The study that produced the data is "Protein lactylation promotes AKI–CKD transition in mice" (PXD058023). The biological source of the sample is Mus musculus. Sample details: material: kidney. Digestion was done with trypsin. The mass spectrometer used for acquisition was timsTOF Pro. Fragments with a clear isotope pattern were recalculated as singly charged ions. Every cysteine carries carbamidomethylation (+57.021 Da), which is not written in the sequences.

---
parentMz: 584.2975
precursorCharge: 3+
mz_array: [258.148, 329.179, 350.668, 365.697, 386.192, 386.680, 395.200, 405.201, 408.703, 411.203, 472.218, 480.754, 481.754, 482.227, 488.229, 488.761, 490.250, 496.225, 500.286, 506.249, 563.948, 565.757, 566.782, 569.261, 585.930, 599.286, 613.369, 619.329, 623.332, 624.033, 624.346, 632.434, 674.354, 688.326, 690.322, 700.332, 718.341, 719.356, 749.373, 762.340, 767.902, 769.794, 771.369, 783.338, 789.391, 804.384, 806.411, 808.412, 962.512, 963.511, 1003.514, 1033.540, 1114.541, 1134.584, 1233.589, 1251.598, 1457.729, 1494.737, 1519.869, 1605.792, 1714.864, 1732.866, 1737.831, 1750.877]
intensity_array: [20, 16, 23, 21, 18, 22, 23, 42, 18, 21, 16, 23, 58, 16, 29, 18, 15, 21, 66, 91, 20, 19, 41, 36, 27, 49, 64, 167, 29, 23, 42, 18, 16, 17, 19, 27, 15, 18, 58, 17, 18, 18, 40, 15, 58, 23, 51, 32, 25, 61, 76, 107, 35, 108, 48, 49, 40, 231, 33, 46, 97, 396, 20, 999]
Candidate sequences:
1) EKMDLTAK[+86.0368]ELTEEK	high
Chemical formula: C74H127N17O29S
Theoretical neutral mass: 1749.8706 Da
Intensity explained: 56%
Species: Mus musculus
Precursor neutral mass: 1749.871 Da
Assignments: y3 at 405.201; y4 at 506.249; y5 at 619.329; y7 at 962.512; y7²⁺ at 481.754; y8 at 1033.540; y9 at 1134.584; y10²⁺ at 624.346; b2 at 258.148; b6 at 718.341; b7 at 789.391; b7²⁺ at 395.200; b8 at 1003.514; b9²⁺ at 566.782; b10²⁺ at 623.332; y4-H2O at 488.229; b5-H2O at 599.286; b6-H2O at 700.332; b6-H2O²⁺ at 350.668; b7-H2O at 771.369; b7-H2O²⁺ at 386.192; b7-NH3²⁺ at 386.680; b9-H2O at 1114.541; b12-H2O at 1457.729; parent at 1750.877